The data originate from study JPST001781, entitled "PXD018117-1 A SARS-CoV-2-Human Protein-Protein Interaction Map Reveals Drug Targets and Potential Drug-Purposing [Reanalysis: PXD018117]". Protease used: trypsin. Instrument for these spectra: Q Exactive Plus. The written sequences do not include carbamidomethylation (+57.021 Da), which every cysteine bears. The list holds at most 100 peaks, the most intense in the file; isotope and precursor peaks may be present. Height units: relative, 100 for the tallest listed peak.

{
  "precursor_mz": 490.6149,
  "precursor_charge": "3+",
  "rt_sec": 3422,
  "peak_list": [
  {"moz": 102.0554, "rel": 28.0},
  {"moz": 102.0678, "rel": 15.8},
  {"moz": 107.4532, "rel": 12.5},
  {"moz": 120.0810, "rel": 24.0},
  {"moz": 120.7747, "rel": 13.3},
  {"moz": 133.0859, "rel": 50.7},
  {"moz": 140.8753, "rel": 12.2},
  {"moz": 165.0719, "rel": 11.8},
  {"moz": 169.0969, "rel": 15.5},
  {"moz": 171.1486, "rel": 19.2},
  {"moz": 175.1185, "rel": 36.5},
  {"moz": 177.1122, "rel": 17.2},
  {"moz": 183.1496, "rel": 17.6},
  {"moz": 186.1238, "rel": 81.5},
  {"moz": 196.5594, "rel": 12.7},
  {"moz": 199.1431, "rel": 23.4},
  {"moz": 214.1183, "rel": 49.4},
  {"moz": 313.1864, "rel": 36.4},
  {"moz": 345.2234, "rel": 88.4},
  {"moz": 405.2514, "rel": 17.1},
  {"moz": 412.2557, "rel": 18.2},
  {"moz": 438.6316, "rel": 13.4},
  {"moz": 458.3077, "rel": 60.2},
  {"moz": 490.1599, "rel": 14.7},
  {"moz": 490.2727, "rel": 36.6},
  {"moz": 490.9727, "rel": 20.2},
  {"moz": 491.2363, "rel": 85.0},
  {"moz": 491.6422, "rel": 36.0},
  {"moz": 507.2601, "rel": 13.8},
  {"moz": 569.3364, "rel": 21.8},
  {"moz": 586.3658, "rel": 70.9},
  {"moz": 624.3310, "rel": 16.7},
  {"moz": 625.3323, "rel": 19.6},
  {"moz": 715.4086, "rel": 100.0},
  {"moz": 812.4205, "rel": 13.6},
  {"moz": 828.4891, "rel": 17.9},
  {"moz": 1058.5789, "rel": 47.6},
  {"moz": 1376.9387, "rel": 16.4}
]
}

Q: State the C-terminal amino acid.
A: R, arginine.

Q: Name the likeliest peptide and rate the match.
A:
* NVVVETLEQLGIR, 99%

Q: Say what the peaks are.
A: y6 (715.4086) | y3 (345.2234) | a2 (186.1238) | y5 (586.3658) | y4 (458.3077) | b2 (214.1183) | y9 (1058.5789) | y1 (175.1185) | b3 (313.1864) | Imm-E (102.0554) | int VV (199.1431) | y5-17 (569.3364) | int VV-28 (171.1486) | b4 (412.2557) | y7 (828.4891) | b6-18 (624.3310)

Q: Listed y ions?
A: y1, y3, y4, y5, y6, y7 and y9.

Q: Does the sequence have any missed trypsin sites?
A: None.

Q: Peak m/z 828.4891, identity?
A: That peak, m/z 828.4891, is y7: the last 7 residues (LEQLGIR), charge 1+.

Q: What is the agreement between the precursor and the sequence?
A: The calculated m/z comes out at 490.6156, for an error of -1.4 ppm.